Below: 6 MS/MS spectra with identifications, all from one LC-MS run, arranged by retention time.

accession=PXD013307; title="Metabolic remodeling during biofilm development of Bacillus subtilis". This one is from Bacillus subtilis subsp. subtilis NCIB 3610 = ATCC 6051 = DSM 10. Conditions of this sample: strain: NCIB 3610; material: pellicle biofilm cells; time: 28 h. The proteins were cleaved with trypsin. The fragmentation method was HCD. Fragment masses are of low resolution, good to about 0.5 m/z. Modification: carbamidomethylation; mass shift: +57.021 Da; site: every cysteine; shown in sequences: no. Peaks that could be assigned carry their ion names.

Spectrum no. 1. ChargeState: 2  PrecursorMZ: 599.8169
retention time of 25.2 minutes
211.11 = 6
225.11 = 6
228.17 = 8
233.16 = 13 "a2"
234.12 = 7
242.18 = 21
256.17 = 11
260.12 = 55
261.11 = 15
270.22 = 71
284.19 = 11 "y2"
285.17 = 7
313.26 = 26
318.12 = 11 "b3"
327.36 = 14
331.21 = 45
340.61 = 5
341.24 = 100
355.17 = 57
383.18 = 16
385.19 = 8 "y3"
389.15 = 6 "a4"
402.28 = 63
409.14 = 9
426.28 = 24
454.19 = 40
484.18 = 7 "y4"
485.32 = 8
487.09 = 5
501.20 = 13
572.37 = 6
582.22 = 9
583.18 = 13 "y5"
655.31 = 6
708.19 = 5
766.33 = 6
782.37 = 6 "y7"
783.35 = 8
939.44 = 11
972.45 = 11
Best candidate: MEGVQAVVTHK
Reliability: 0.90
Bond coverage: 6 of 10 | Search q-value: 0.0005 | From protein: Probable xanthine dehydrogenase subunit D (pucD, O32144) | Neutral mass: 1197.619 Da

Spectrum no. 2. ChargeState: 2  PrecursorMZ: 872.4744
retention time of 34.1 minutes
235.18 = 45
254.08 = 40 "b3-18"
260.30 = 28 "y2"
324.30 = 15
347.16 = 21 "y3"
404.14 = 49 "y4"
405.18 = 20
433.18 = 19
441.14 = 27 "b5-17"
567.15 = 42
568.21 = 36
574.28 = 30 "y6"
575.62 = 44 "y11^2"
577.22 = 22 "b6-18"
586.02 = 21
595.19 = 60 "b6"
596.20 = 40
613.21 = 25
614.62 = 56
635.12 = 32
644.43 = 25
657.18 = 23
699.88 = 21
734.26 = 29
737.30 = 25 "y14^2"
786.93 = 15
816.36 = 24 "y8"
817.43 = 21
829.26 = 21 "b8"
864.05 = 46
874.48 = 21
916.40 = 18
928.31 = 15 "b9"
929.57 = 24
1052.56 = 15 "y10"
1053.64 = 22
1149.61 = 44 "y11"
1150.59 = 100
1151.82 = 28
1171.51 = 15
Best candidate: ATVADHPHVLEGIGSLK
Reliability: 0.99
Bond coverage: 9 of 16 | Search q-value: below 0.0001 | From protein: Putative phosphatase YkrA (ykrA, Q45494) | Neutral mass: 1742.934 Da

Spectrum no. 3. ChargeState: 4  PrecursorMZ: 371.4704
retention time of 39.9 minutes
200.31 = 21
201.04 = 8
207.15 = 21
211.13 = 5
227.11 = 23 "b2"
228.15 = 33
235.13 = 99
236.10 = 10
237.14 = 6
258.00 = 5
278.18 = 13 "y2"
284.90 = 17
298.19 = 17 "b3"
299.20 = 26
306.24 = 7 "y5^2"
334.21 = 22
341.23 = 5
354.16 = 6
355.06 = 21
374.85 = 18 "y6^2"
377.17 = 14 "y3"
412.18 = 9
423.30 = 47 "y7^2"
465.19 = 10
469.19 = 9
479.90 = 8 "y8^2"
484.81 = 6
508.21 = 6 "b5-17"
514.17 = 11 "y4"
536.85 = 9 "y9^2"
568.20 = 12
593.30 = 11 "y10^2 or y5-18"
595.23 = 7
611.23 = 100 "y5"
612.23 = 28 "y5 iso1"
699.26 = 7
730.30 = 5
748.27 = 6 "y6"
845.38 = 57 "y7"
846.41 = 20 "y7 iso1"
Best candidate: LIAINIPHPHVMK
Reliability: 0.99
Bond coverage: 10 of 12 | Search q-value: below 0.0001 | From protein: AB hydrolase superfamily protein YfhM (yfhM, O31581) | Neutral mass: 1481.852 Da

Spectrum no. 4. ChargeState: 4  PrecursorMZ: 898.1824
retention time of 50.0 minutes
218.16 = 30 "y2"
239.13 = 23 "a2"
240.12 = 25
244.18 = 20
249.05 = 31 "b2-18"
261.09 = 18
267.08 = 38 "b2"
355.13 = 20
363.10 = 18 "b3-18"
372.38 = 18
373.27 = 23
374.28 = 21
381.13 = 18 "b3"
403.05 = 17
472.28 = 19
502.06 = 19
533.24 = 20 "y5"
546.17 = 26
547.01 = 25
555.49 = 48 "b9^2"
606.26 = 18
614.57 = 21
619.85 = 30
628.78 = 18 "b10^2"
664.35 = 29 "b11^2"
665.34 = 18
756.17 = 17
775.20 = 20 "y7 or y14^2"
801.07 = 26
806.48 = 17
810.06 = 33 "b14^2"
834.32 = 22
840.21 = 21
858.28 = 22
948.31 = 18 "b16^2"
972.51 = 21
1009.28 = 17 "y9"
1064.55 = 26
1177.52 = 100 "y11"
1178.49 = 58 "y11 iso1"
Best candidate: EHNIHLIHDFAYGAFEFDQKPASFLEAEDAK
Reliability: 0.90
Bond coverage: 11 of 30 | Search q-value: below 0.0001 | From protein: Transaminase BacF (bacF, P39643) | Neutral mass: 3588.700 Da

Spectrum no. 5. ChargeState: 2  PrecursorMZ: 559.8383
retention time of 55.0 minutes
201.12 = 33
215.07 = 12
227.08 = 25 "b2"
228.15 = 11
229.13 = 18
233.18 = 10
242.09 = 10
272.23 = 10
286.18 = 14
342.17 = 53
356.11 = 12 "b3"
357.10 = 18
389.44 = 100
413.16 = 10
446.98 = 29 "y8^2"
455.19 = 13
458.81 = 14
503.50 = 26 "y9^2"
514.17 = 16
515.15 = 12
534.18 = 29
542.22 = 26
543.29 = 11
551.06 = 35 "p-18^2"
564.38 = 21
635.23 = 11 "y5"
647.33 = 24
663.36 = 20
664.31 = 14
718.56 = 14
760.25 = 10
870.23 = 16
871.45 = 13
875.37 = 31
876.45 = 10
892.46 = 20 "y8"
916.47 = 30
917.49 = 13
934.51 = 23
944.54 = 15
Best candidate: ILEAGRKFGK
Reliability: 0.90
Bond coverage: 4 of 9 | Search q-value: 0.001 | From protein: Uncharacterized protein YtoI (ytoI, O34921) | Neutral mass: 1117.662 Da

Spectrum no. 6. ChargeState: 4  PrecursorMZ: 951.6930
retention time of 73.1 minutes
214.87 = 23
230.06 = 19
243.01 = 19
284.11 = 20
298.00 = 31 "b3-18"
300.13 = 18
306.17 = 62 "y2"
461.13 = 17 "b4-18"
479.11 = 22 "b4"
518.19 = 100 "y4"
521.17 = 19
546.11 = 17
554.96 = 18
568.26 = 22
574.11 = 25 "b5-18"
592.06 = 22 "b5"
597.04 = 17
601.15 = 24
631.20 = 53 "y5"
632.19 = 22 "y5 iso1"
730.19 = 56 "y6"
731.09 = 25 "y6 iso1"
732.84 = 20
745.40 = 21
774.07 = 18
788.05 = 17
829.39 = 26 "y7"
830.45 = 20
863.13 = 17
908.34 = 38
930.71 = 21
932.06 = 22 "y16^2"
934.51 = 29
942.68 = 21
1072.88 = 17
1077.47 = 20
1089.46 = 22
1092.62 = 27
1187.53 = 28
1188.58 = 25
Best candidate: EADYIVFCGVHFMAETADMLTSEQQTVVLPDMR
Reliability: 0.90
Bond coverage: 8 of 32 | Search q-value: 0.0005 | From protein: Quinolinate synthase (nadA, Q9KWZ1) | Neutral mass: 3802.743 Da